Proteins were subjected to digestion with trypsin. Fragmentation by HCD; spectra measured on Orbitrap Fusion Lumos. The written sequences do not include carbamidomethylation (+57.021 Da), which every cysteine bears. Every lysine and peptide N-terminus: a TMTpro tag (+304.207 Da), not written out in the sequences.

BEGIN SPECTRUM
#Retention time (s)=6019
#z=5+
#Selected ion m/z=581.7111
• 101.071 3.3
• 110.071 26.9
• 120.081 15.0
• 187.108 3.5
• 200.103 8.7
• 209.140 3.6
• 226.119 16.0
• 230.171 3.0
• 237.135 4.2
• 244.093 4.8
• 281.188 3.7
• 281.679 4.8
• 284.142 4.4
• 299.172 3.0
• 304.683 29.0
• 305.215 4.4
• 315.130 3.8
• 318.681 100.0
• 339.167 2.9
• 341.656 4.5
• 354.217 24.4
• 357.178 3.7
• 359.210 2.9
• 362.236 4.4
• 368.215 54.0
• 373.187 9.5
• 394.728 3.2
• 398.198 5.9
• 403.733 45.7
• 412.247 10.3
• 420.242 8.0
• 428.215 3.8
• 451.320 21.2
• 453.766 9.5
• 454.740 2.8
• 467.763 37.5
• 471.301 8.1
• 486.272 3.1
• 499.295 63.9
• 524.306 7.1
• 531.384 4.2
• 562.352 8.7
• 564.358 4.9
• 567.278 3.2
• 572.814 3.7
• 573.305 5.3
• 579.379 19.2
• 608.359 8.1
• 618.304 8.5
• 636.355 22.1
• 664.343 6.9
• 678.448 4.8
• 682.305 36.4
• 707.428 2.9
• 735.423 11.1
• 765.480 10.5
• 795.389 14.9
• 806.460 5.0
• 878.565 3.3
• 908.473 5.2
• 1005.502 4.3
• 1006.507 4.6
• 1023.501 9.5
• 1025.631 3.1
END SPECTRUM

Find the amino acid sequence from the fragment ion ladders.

Precursor record: m/z 581.7111 | charge 5+ | neutral mass 2903.519 Da.

Take water plus a proton (19.018) as the start and read the y series from the C-terminus:
y1 451.320: +432.302 = K(+304.21)
y2 579.379: +128.059 = Q
y3 678.448: +99.069 = V
y4 765.480: +87.032 = S
y5 878.565: +113.085 = L/I
y6 1025.631: +147.066 = F
The last y ion falls 1878.90 short of MH+, which corresponds to an unassigned stretch

b ladder from the N-terminus, baseline proton = 1.007:
b1 420.242: +419.235 = D with the terminal +304.21
b2 567.278: +147.036 = M(+15.99)
b3 682.305: +115.027 = D
b4 795.389: +113.084 = L/I
b5 908.473: +113.084 = L/I
b6 1023.501: +115.028 = D

Between the cleavages of b 1023.501 and y 1025.631, by the precursor mass: 856.40 = an unassigned stretch

Putting the steps together: DM[+15.9949]DLLD[gap 856.40]FLSVQK. This is not a full sequence. L = Leu or Ile.

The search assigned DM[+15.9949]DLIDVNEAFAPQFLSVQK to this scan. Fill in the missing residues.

856.40 Da is VNEAFAPQ, whose residues add up to 856.408.
The whole peptide comes to 2903.524 Da, against 2903.519 measured.

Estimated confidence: near certain
Fragment ions: 451.320 y1 | 579.379 y2 | 678.448 y3 | 765.480 y4 | 878.565 y5 | 1025.631 y6 | 420.242 b1 | 567.278 b2 | 682.305 b3 | 795.389 b4 | 908.473 b5 | 1023.501 b6 | 562.352 y2-NH3 | 281.679 y2-NH3 2+ | 618.304 b3-CH4SO | 315.130 internal NEA | 373.187 internal PQF | 486.272 internal PQFL | 573.305 internal PQFLS | 101.071 immonium Q | 120.081 immonium F | 305.215 intact tag